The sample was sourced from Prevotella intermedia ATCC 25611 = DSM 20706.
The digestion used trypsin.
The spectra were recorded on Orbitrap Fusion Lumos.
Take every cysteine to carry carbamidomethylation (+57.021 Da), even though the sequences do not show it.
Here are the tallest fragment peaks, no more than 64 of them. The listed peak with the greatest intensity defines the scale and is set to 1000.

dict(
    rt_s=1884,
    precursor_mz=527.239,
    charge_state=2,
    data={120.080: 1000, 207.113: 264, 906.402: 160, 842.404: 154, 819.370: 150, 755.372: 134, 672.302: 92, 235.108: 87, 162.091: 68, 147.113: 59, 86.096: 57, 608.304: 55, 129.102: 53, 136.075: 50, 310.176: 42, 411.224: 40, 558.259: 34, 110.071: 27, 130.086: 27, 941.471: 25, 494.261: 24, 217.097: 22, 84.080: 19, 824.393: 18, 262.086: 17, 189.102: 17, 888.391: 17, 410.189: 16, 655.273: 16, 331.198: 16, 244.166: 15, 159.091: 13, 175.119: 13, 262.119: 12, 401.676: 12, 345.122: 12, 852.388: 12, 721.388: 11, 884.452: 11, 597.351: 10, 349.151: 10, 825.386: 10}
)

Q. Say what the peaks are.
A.
147.113 → y1+ +K
310.176 → y2+ +Y
411.224 → y3+ +T
558.259 → y4+ +M[Oxidation]
672.302 → y5+ +N
819.370 → y6+ +F
410.189 → y6++
906.402 → y7+ +S
235.108 → b2+ +FS
129.102 → y1-H2O+
130.086 → y1-NH3+
494.261 → y4-CH4SO+
608.304 → y5-CH4SO+
655.273 → y5-NH3+
755.372 → y6-CH4SO+
401.676 → y6-NH3++
842.404 → y7-CH4SO+
888.391 → y7-H2O+
217.097 → b2-H2O+
207.113 → a2+
262.086 → int. NM[Oxidation]
262.119 → int. FN
349.151 → int. SFN
84.080 → imm(K-NH3)
120.080 → imm(F)
136.075 → imm(Y)

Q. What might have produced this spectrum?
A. FSFNM[Oxidation]TYK, probability 99%
Looks chimeric with: LGYNYISPK/2 at m/z 527.78, with y2+ 244.166, y3+ 331.198, y6+ 721.388, y7+ 884.452, y8+ 941.471